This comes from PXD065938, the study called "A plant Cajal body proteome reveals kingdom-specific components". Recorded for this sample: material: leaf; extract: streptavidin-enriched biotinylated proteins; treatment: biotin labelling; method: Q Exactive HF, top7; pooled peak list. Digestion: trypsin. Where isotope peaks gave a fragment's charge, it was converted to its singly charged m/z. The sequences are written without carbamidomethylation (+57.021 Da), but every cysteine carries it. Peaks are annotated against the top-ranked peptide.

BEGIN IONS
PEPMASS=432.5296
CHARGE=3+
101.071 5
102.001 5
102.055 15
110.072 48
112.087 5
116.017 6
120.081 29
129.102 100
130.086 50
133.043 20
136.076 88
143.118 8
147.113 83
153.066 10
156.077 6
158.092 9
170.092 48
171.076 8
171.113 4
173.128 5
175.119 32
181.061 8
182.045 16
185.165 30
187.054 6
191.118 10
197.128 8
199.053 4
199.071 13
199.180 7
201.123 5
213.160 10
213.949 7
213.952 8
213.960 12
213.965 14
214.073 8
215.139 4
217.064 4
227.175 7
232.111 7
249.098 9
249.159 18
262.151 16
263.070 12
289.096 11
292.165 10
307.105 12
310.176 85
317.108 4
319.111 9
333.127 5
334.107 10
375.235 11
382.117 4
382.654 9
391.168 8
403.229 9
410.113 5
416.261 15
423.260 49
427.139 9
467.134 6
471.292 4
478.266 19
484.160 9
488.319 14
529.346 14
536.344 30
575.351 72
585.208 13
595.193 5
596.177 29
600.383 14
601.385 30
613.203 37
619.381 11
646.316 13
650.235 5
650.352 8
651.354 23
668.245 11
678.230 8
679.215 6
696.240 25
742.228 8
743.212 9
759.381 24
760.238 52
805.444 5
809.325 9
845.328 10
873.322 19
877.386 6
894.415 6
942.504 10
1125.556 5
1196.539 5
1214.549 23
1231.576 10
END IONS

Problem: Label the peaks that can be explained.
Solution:
102.055 immonium E
110.072 immonium H
129.102 y1-H2O
130.086 y1-NH3
133.043 a1
136.076 immonium Y
147.113 y1
214.073 b3++
292.165 y2-H2O
307.105 b5++
310.176 y2
334.107 GEM[Oxidation] internal
423.260 y3
427.139 b3
484.160 b4
536.344 y4
585.208 a5
595.193 b5-H2O
613.203 b5
619.381 y5-CH4SO
696.240 b6-CH4SO
742.228 b6-H2O
760.238 b6
805.444 y7-CH4SO
809.325 b7-CH4SO
845.328 a7
873.322 b7
942.504 y8-CH4SO

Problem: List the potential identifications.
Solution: CEHGEM[Oxidation]LLYK
Chance of being right: 0.99

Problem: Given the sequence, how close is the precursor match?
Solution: The calculated m/z comes out at 432.5301, for an error of -1.3 ppm.

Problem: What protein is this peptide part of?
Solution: N-alpha-acetyltransferase 15, NatA auxiliary subunit-like isoform X1 (LOC104228252, A0A1U7WKB3, Nicotiana sylvestris), residues 186 to 195 (not unique: other genes encoding it, 4).